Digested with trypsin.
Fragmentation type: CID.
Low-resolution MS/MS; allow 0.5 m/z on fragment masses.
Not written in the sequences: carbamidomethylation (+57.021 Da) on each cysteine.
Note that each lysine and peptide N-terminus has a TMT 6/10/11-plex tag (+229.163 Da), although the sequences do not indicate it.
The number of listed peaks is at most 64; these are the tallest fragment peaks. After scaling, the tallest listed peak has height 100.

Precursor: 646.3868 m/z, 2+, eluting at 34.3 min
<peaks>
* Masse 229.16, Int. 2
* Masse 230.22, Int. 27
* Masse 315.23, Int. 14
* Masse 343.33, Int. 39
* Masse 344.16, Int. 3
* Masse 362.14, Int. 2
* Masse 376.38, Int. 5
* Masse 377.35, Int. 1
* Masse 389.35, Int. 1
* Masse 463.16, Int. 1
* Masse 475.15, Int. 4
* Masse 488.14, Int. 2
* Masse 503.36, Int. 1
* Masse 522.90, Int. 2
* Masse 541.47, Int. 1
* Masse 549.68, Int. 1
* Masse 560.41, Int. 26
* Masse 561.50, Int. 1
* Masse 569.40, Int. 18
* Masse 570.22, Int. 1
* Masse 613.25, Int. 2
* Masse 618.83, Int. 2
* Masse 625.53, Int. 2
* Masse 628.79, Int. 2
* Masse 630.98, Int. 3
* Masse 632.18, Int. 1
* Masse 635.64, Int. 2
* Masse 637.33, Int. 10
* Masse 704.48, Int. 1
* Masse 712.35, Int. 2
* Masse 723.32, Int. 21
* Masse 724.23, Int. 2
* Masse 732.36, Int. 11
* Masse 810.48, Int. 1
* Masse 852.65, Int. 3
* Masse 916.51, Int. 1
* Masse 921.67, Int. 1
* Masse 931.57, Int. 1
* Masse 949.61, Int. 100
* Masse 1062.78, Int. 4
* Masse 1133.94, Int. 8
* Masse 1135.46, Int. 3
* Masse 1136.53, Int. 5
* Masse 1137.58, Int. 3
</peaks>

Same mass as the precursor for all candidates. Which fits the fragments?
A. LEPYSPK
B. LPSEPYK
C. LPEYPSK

LPEYPSK (C). A count of matched b and y ions gives 10 for A, 6 for B and 12 for C.

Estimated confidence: very high
Peak labels: 949.61 is y(6), 343.33 is b(1), 560.41 is y(3), 723.32 is y(4), 569.40 is b(3), 315.23 is a(1), 732.36 is b(4), 637.33 is precursor-18^2, 376.38 is y(1), 852.65 is y(5), 724.23 is y(4)+i, 561.50 is y(3)+i, 377.35 is y(1)+i, 916.51 is b(6), 570.22 is b(3)+i